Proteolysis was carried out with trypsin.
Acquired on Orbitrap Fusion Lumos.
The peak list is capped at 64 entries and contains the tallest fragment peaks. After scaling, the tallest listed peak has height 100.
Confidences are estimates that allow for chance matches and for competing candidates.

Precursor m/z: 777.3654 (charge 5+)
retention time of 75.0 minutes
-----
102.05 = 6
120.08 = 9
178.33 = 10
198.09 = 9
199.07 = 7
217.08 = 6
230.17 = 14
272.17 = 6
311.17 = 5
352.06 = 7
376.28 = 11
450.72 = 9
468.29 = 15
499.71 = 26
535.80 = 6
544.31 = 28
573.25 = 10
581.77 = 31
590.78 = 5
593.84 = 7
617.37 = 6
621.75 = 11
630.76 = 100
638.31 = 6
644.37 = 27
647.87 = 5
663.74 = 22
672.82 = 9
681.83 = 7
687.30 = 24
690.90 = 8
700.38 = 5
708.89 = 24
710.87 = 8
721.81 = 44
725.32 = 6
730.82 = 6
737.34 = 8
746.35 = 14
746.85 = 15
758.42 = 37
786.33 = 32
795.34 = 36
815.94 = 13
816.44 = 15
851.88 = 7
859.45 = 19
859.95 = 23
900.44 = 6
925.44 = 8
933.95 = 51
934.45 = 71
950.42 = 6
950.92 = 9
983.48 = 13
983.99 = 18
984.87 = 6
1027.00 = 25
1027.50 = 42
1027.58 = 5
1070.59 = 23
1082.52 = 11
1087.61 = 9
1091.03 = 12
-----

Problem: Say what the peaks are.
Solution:
E immonium	102.05
F immonium	120.08
internal-SE-H2O	199.07
internal-SE	217.08
tag ion	230.17
y2	272.17
internal-C(mmts)SD	352.06
b7-H3PO4++	450.72
y4	468.29
b7++	499.71
y9-NH3++	535.80
y9++	544.31
b8++	573.25
b9-H3PO4++	581.77
y10++	593.84
b9-H2O++	621.75
b9++	630.76
b10-H3PO4++	638.31
y11++	644.37
b11-H3PO4++	681.83
b10++	687.30
y12++	708.89
b11-H2O++	721.81
b4	725.32
b11++	730.82
b12-H3PO4++	746.35
b12-H3PO4++ iso1	746.85
y13++	758.42
b12-H2O++	786.33
b12++	795.34
y14++	815.94
y14++ iso1	816.44
b13++	851.88
y15++	859.45
y15++ iso1	859.95
b7-H3PO4	900.44
y16-NH3++	925.44
y16++	933.95
y16++ iso1	934.45
b15-H2O++	950.42
b15-H2O++ iso1	950.92
y17++	983.48
y17++ iso1	983.99
y18++	1027.00
y18++ iso1	1027.50
y9-NH3	1070.59
y19-NH3++	1082.52
y9	1087.61
y19++	1091.03

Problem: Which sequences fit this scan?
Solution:
1) (tmt)-RGS(ph)DASDFDISEIQSVC(mmts)SDVETVPQTHRPVPR	95%